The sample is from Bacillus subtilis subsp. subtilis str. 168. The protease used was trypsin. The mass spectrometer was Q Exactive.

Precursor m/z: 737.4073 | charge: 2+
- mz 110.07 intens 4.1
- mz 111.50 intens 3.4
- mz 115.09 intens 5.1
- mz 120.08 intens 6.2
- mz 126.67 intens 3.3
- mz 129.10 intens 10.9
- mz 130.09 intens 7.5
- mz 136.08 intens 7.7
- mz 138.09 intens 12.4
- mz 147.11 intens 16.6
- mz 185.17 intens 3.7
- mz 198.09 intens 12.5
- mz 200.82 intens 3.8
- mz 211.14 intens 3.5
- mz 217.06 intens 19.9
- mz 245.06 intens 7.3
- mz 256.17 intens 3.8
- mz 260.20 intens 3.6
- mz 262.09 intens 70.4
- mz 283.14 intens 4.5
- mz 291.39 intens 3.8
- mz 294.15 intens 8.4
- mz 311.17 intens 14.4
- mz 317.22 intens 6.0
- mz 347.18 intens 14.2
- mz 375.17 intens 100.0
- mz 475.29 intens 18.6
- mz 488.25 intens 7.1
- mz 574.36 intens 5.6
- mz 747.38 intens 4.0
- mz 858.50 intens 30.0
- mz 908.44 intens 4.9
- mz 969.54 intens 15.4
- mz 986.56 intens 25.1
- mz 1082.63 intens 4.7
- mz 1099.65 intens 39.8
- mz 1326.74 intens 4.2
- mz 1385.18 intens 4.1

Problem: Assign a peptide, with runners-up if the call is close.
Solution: M[+15.9949]NIIQGNLVGTGLK - confident, 99%

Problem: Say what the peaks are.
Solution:
375.17 → b3
262.09 → b2
1099.65 → y11
858.50 → y9
986.56 → y10
475.29 → y5
147.11 → y1
969.54 → y10-NH3
311.17 → b3-CH4SO
347.18 → a3
198.09 → b2-CH4SO
129.10 → y1-H2O
130.09 → y1-NH3
245.06 → b2-NH3
488.25 → b4
317.22 → y3
1082.63 → y11-NH3
260.20 → y2

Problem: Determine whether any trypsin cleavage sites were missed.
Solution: No site was missed.